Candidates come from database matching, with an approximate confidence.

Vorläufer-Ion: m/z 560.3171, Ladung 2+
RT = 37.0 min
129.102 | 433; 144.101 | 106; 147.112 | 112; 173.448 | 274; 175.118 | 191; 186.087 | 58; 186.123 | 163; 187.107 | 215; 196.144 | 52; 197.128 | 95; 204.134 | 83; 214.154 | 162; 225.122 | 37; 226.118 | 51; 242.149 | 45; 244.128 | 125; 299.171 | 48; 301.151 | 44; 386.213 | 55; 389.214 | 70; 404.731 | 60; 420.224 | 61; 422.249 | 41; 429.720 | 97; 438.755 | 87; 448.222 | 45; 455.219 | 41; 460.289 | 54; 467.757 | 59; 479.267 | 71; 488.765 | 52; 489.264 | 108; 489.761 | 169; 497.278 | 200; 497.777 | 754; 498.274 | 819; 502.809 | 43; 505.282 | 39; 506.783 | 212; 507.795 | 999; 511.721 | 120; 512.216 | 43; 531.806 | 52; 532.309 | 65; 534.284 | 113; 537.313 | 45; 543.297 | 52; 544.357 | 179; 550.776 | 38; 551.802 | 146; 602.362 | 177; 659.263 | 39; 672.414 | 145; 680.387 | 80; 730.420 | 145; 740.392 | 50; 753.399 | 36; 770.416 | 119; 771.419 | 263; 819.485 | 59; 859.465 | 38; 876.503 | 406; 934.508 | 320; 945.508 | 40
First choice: GK[+58.0055]GFQGAIKR
Posterior probability: 75%
Alternatives: another sequence or form 25%
Peak identities: y1 = 175.118 | b2-H2O = 226.118 | b2 = 244.128 | b3 = 301.151 | a4 = 420.224 | y8^2+ = 438.755 | b4 = 448.222 | y9^2+ = 531.806 | y9^2+ isotope = 532.309 | y5 = 544.357 | precursor-NH3^2+ = 551.802 | y6 = 672.414 | y7 = 819.485 | y8-NH3 = 859.465 | y8 = 876.503 | b9 = 945.508

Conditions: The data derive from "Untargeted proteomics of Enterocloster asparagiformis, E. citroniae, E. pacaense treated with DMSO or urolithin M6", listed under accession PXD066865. Study of urolithin metabolism by gut Enterocloster species. Cultures of E. asparagiformis, E. citroniae and E. pacaense were treated with urolithin M6 or DMSO vehicle, and untargeted proteomics was used to find proteins induced by the urolithin, leading to a 10-hydroxy urolithin dehydroxylase operon (uxd). Recorded for this sample: material: cell lysate; treatment: vehicle (DMSO); time: 4 h. Digestion enzyme: trypsin. The experiment used Orbitrap Fusion as its mass spectrometer.